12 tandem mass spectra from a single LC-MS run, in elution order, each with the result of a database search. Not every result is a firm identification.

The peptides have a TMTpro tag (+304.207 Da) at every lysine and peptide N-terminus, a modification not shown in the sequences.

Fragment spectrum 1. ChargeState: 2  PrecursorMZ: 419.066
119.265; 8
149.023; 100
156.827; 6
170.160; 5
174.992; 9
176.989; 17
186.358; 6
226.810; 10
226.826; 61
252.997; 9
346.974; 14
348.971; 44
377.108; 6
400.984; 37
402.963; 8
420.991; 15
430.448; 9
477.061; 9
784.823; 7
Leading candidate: not identified

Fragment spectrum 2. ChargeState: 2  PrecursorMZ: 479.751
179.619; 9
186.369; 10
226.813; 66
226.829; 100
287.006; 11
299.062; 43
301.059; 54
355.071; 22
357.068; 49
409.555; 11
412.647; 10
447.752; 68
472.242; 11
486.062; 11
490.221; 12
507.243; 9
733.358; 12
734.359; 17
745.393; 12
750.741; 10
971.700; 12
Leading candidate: not identified

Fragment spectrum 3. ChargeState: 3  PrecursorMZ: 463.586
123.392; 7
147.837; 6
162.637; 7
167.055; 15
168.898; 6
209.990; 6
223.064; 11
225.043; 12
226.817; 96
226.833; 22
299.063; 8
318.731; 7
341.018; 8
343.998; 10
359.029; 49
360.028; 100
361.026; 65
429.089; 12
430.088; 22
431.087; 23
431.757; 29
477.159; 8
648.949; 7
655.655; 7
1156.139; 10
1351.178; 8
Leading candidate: unidentified

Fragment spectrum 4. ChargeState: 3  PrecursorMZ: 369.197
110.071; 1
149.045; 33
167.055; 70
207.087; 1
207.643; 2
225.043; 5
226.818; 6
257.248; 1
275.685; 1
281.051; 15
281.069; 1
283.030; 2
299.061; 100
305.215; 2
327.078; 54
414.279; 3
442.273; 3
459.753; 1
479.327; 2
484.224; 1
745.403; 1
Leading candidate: unknown

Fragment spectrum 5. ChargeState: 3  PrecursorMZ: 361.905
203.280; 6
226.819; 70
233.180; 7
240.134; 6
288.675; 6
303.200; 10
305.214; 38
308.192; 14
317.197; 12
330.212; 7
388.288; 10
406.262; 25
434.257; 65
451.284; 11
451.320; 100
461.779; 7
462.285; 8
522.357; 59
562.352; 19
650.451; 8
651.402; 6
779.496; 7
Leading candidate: unidentified

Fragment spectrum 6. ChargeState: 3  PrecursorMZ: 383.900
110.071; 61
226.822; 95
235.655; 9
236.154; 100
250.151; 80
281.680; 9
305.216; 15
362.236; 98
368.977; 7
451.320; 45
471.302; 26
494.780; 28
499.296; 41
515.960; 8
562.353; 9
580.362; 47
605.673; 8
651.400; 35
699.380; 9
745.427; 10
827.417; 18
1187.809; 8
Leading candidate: none found

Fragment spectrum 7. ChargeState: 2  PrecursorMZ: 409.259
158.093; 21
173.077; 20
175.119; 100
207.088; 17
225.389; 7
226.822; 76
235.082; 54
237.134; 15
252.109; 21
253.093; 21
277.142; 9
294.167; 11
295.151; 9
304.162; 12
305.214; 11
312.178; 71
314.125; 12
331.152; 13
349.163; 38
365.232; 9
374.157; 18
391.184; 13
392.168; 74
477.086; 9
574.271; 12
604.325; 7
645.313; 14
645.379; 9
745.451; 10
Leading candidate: unidentified

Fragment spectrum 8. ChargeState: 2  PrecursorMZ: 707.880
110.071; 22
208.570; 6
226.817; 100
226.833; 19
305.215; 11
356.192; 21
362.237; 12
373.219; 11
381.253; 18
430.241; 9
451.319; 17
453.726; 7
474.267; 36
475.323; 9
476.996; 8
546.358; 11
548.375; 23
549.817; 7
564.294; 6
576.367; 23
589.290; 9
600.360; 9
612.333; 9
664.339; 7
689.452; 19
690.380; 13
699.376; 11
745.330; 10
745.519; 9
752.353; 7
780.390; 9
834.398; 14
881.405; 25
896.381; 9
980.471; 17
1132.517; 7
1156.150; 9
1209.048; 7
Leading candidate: no reliable match

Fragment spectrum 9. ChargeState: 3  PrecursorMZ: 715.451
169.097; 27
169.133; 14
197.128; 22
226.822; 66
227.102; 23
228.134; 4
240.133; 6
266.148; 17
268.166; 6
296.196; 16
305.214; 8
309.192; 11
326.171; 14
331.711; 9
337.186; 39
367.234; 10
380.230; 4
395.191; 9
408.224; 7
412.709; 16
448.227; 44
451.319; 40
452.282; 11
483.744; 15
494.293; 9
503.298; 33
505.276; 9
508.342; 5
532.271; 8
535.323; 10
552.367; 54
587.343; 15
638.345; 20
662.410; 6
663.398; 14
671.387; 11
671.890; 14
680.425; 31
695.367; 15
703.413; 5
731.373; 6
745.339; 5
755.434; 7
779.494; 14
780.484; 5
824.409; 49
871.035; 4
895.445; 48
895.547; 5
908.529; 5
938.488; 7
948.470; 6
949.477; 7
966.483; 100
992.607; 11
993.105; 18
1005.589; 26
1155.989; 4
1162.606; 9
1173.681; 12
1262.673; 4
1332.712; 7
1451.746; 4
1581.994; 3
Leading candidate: no confident match

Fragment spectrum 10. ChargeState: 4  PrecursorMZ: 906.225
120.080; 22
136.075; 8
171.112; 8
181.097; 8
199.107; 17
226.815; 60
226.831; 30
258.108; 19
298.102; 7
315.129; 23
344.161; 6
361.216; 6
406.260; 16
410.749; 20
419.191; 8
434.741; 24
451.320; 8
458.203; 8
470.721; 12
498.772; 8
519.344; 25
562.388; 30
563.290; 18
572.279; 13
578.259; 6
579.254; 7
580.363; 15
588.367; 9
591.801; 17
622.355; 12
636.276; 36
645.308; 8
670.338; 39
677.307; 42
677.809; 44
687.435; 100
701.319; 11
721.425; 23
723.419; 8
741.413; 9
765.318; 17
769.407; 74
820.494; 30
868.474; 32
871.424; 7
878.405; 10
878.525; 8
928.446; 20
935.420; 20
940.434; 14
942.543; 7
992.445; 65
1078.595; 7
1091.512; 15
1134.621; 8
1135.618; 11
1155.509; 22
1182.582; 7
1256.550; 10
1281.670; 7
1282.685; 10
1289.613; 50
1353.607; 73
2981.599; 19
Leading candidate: M[+15.9949]ASSNEIEIGDDGVDLDKVMGQIEK
Chance of being right: 0.90
Chemical formula: C135[13C]21H260N32[15N]6O54S2 | Bond coverage: 7 of 24 | Taxon: Bdellovibrio bacteriovorus
Fragment assignments: 451.320 [y1], 580.363 [y2], 878.525 [y5], 940.434 [b6], 942.543 [y11(2+)], 1135.618 [y15(2+)], 1182.582 [b8]

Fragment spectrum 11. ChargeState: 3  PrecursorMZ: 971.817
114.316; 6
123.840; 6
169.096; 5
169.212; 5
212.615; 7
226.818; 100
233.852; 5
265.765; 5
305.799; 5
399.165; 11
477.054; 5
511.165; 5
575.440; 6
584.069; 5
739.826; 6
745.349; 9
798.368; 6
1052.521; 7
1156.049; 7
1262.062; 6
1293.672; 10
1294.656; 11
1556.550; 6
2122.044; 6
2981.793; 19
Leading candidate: not identified

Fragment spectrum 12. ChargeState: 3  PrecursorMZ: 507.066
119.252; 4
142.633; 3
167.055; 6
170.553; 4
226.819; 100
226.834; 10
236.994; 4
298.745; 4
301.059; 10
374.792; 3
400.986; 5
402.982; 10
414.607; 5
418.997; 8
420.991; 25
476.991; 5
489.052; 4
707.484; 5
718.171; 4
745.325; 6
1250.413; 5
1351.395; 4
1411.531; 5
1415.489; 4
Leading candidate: no reliable match

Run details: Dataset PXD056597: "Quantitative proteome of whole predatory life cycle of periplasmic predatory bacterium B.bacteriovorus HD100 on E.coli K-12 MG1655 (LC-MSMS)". The biological source of the sample is Bdellovibrio bacteriovorus HD100. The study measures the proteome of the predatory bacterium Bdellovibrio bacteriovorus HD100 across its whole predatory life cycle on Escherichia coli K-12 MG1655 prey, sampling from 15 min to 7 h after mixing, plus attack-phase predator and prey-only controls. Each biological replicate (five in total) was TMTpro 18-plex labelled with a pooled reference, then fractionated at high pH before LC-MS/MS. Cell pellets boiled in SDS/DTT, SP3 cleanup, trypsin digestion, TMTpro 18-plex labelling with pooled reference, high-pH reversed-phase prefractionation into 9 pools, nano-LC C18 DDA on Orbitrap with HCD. Cleavage enzyme: trypsin. The instrument in this experiment was Orbitrap Fusion Lumos.